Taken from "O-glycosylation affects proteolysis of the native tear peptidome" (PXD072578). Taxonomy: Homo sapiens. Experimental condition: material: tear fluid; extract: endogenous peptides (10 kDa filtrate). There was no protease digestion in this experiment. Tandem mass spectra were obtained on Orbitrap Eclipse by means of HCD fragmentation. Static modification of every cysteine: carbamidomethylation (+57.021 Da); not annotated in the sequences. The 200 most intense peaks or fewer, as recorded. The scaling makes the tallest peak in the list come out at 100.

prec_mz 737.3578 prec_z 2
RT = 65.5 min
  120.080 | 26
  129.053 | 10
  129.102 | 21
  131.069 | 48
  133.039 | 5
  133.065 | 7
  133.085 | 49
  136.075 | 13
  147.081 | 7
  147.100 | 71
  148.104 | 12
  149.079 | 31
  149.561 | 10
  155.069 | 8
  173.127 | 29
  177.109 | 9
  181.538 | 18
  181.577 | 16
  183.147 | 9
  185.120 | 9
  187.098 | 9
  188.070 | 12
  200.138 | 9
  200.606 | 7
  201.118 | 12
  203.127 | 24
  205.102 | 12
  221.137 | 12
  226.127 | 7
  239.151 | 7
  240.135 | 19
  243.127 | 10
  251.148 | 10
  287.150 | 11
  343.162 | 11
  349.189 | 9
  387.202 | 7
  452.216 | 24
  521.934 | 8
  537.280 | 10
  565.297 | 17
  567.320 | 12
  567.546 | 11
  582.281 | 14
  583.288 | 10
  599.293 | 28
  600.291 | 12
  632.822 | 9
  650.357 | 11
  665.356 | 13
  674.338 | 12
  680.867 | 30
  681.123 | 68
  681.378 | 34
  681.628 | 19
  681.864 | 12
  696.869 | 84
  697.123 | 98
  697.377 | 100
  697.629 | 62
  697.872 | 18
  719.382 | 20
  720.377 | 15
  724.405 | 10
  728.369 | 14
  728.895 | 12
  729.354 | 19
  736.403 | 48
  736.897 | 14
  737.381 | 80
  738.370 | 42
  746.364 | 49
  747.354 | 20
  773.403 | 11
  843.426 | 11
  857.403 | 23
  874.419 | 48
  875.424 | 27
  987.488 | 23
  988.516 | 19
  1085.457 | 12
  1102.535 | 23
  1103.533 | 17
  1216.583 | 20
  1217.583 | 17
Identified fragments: 120.080 (imm(F)) | 136.075 (imm(Y)) | 240.135 (b3-H2O) | 582.281 (b6-H2O) | 583.288 (b6-H2O isotope) | 599.293 (y4) | 728.369 (b7) | 746.364 (y5) | 857.403 (b8-H2O) | 874.419 (y6) | 875.424 (y6 isotope) | 987.488 (y7) | 1102.535 (y8) | 1103.533 (y8 isotope) | 1216.583 (y9) | 1217.583 (y9 isotope)
Top candidate: GSLNDLQFFRYN [0.99]
Molecular formula: C67H96N18O20
Bonds covered: 6 of 11
Protein match: Zinc-alpha-2-glycoprotein (AZGP1, P25311)
Protein positions: 51-62
Observed mass: 1472.701 Da